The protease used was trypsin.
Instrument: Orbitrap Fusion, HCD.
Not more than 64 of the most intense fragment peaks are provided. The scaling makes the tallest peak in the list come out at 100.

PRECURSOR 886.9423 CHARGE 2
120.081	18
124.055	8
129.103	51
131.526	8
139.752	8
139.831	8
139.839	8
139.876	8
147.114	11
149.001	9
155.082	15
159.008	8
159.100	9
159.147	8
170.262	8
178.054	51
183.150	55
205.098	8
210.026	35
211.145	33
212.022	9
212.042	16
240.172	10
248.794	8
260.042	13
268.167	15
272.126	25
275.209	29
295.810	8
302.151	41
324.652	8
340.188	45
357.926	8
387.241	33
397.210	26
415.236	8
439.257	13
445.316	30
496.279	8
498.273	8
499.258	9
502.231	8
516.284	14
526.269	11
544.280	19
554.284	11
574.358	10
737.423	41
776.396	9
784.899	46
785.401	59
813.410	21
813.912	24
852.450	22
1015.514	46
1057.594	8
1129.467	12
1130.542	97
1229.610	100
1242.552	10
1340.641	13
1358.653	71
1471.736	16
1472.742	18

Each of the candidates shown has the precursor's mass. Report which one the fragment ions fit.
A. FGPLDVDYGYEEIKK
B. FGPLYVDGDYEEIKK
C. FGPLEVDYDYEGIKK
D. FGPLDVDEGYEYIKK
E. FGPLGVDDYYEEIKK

Answer: C
Counting the matched b and y ions gives 9 for A, 9 for B, 17 for C, 9 for D and 9 for E.

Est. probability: 99%
Peak identities: y1 at 147.114; y2 at 275.209; y4 at 445.316; y5 at 574.358; y6 at 737.423; y7 at 852.450; y8 at 1015.514; y9 at 1130.542; y10 at 1229.610; y11 at 1358.653; y12 at 1471.736; y13++ at 784.899; y14++ at 813.410; b2 at 205.098; b3 at 302.151; b4 at 415.236; b5 at 544.280; y1-H2O at 129.103; y8-H2O++ at 499.258; y11-H2O at 1340.641; b5-H2O at 526.269; a4 at 387.241; a5 at 516.284; GP internal at 155.082; PL-CO internal at 183.150; PL internal at 211.145; GPL internal at 268.167; PLE internal at 340.188; GPLE internal at 397.210; PLEV internal at 439.257; PLEVD internal at 554.284; immonium F at 120.081; y13++ iso1 at 785.401; y14++ iso1 at 813.912; y12 iso1 at 1472.742